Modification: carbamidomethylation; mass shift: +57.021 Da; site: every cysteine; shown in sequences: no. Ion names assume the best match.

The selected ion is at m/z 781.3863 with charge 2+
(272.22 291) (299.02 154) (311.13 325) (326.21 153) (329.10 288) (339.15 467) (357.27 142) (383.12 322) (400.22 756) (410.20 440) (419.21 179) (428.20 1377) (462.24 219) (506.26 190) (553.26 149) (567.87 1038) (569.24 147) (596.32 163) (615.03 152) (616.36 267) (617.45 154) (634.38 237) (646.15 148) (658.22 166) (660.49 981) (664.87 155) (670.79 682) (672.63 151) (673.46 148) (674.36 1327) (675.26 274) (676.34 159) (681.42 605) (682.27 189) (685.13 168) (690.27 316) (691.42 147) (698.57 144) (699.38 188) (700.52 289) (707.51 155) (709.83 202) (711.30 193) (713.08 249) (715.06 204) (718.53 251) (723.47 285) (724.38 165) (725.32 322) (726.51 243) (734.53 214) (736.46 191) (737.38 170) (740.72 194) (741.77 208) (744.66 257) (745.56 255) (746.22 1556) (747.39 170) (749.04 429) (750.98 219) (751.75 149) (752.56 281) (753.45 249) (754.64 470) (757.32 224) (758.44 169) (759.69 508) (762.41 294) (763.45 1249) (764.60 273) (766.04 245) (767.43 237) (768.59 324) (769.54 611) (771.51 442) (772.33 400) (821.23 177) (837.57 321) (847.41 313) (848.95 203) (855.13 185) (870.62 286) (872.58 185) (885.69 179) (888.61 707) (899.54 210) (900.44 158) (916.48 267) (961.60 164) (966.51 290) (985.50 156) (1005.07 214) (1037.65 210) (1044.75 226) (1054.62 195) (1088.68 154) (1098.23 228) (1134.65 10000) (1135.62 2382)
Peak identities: 1134.65 is y9 | 1135.62 is y9 M+1 | 746.22 is y13²⁺ | 428.20 is b5 | 567.87 is y9²⁺ | 400.22 is a5 | 410.20 is b5-H2O | 311.13 is b4-H2O | 725.32 is b8 | 837.57 is y6 | 690.27 is y5 | 272.22 is b3 | 966.51 is y7 | 329.10 is b4 | 462.24 is y3 | 1037.65 is y8 | 691.42 is y5 M+1
Possible peptides:
  AEAGVPAEFS(fo)IWTR (tentative)
  AEAGVPAEFSIWT(fo)R (doubtful)
Source protein: Filamin-A (FLNA, P21333)

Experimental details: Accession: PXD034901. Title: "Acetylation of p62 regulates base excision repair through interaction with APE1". Species sampled: Homo sapiens. Experimental condition: material: cells; genotype: Flag-p62 K264Q (acetylation-mimic) expression; treatment: pull-down bait Flag-p62-K264Q; extract: Flag-M2 affinity purification. The protein sample was treated with trypsin for digestion. Spectra from LTQ Orbitrap Elite, fragmentation method CID. Expect fragment mass errors of up to 0.5 m/z.